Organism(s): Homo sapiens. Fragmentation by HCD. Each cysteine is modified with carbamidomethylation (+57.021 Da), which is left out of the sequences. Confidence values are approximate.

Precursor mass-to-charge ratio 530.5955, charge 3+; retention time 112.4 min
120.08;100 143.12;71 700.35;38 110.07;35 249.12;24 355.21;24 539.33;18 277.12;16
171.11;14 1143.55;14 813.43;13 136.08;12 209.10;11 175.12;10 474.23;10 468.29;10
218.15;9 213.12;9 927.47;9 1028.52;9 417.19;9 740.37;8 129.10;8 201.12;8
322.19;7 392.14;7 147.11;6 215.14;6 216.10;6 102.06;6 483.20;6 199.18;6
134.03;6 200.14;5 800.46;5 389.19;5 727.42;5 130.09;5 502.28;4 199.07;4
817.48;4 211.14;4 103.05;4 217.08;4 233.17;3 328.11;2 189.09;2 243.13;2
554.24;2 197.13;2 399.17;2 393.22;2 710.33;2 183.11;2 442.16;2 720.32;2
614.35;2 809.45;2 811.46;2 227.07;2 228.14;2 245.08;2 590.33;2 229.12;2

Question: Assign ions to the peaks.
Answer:
147.11 → y1+
218.15 → y2+
355.21 → y3+
468.29 → y4+
539.33 → y5+
927.47 → y8+
1028.52 → y9+
1143.55 → y10+
710.33 → y12++
171.11 → b2+
129.10 → y1-H2O+
130.09 → y1-NH3+
200.14 → y2-H2O+
201.12 → y2-NH3+
143.12 → a2+
189.09 → internal-DT-CO
199.07 → internal-DT-H2O
209.10 → internal-HA
217.08 → internal-DT
227.07 → internal-ED-H2O
229.12 → internal-N[+0.9840]L
245.08 → internal-ED
249.12 → internal-FE-CO
277.12 → internal-FE
322.19 → internal-AIH
392.14 → internal-FED
393.22 → internal-AIHA
102.06 → imm. E
110.07 → imm. H
120.08 → imm. F

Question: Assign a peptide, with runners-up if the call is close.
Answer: GLFEDTN[+0.9840]LCAIHAK
Chance of being right: 99%

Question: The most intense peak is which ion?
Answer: m/z 120.08: imm. F, the immonium ion of phenylalanine.

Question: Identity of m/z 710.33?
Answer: The peak at m/z 710.33 comes from y12++, that is, the last 12 residues (FEDTNLCAIHAK), charge 2+.

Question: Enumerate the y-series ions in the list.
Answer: y1, y2, y3, y4, y5, y8, y9, y10 and y12.

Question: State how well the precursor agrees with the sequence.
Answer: Theoretical m/z = 530.5925, thus error = +5.7 ppm.